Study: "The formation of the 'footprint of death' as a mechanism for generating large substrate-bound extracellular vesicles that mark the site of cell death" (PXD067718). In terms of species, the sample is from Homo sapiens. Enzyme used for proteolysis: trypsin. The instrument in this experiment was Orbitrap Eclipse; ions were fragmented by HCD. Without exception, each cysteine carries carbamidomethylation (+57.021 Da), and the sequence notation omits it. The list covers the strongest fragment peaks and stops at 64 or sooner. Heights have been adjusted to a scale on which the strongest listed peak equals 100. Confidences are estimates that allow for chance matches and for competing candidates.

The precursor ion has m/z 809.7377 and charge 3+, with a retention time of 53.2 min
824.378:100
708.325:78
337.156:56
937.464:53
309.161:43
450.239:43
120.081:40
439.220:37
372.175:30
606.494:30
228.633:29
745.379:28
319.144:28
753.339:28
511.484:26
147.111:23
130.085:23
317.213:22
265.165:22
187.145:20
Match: [Acetyl]-FFLEEIQLGEELLAQGEYEK - 40%
Measured neutral mass: 2426.191 Da
Matched peaks: y1+ (147.111) | y3+ (439.220) | y6+ (753.339) | y7+ (824.378) | y8+ (937.464) | b2+ (337.156) | b3+ (450.239) | b5+ (708.325) | y1-NH3+ (130.085) | b2-H2O+ (319.144) | a2+ (309.161) | int(LEE) (372.175) | F immonium (120.081)